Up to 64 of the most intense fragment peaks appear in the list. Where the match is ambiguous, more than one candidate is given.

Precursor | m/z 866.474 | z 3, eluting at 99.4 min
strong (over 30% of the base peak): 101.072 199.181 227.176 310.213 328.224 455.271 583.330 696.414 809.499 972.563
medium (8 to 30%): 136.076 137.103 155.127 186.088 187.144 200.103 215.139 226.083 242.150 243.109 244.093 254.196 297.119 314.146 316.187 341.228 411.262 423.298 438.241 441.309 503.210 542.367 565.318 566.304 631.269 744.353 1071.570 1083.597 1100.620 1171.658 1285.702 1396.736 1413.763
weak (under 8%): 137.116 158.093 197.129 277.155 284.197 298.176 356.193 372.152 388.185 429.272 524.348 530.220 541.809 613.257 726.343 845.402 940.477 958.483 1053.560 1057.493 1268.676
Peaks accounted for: 155.127 y(1), 254.196 y(2), 341.228 y(3), 455.271 y(4), 583.330 y(5), 696.414 y(6), 809.499 y(7), 972.563 y(8), 1100.620 y(9), 1171.658 y(10), 1285.702 y(11), 1413.763 y(12), 227.176 b(2), 328.224 b(3), 441.309 b(4), 1071.570 b(10), 137.116 y(1)-H2O, 438.241 y(4)-NH3, 565.318 y(5)-H2O, 566.304 y(5)-NH3, 1083.597 y(9)-NH3, 541.809 y(9)-H2O(2+), 1268.676 y(11)-NH3, 1396.736 y(12)-NH3, 310.213 b(3)-H2O, 423.298 b(4)-H2O, 524.348 b(5)-H2O, 1053.560 b(10)-H2O, 199.181 a(2), 158.093 NA-CO internal, 186.088 NA internal, 187.144 IT-CO internal, 197.129 IT-H2O internal, 200.103 AQ internal, 215.139 IT internal, 242.150 QI internal, 243.109 QN internal, 244.093 QD internal, 277.155 YL internal, 298.176 TIT-H2O internal, 314.146 QNA internal, 316.187 TIT internal, 356.193 IQN internal, 372.152 QDQ internal, 388.185 TGTQ internal, 429.272 ITIT internal, 101.072 imm Q, 136.076 imm Y
Likeliest peptide: IITITGTQDQIQNAQYLLQNSVK(+8)
Certainty: 99%
PTMs: a heavy SILAC label on K23 | Chemical formula: C107[13C]6H189N29[15N]2O38 | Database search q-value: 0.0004 | Protein: Heterogeneous nuclear ribonucleoprotein K (HNRNPK, P61978) | Residues: 434-456

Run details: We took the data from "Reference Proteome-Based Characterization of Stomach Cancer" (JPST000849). The sample was taken from Homo sapiens. Experimental condition: strain: SNU-5; material: cells; health: stomach cancer; fraction: fraction 7. Proteins were cut into peptides with trypsin. Spectra were recorded on Q Exactive using HCD fragmentation.